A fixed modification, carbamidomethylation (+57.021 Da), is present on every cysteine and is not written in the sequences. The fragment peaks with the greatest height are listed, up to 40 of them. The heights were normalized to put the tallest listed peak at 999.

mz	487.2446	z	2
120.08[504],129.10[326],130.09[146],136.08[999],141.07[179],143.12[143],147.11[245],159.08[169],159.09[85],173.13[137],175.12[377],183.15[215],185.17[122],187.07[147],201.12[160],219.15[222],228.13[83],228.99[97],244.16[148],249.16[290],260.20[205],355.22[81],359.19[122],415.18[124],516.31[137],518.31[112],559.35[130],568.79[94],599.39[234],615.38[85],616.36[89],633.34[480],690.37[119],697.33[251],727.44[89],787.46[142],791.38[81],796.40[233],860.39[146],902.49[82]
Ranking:
1. LYDM(+15.99)IFR (95%)
Mods: oxidation on M4
Formula: C45H68N10O12S
Mass error: +0.8 ppm
Stretches of unproven order: D3-F6
Peak labels:
imm(Y)	136.08
imm(F)	120.08
y5-CH4SO	633.34
y1	175.12
a2	249.16
y5	697.33
y6-CH4SO	796.40
y6	860.39
y4-CH4SO	518.31
Likely co-fragmented peptide: ADDIDAIIK, charge 2, m/z 487.26; its peaks: y1 147.11, b2 187.07, y2 260.20, b4 415.18, y5 559.35, y7 787.46, y8 902.49

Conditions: Conditions of this sample: organism: Metallosphaera javensis; material: whole cells; treatment: none (host monoculture). The protease used was trypsin. Instrument: Orbitrap Exploris 480; fragmentation: HCD.